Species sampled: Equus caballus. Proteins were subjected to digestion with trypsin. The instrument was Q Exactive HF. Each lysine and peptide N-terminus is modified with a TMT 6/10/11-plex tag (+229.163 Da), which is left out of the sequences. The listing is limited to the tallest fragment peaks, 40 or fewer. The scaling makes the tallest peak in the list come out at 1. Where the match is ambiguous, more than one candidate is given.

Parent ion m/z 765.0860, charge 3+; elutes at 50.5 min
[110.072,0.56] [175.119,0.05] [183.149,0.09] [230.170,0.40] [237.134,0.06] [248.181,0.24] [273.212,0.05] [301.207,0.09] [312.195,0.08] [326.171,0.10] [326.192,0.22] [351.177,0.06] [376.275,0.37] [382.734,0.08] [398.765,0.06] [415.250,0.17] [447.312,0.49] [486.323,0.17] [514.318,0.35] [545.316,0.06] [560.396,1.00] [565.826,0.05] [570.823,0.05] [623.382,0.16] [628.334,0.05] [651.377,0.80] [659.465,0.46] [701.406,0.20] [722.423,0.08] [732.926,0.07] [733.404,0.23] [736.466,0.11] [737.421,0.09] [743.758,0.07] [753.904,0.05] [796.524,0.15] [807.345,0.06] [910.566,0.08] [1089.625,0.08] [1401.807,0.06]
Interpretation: ANVHIPIDM(ox)M(ox)NHVLAK (high, 99%)
Modified residues: oxidation on M9 and oxidation on M10 | Chemical formula: C95[13C]8H171N25[15N]2O27S2 | Calculated monoisotopic mass: 2292.2488 Da | Error: -5.5 ppm | Bond coverage: 12 of 15 | Organism: Equus caballus | Observed mass: 2292.236 Da | Residues the ladder does not order: P6-D8
Ion assignments:
376.275: y_1
447.312: y_2
560.396: y_3
659.465: y_4
796.524: y_5
398.765: y_5++
910.566: y_6
301.207: b_1
415.250: b_2
514.318: b_3
651.377: b_4
326.192: b_4++
382.734: b_5++
1089.625: b_8
545.316: b_8++
273.212: a_1
486.323: a_3
623.382: a_4
743.758: precursor-CH4SO+++
237.134: internal-VH
326.171: internal-PID
351.177: internal-NVH
110.072: immonium H
230.170: whole tag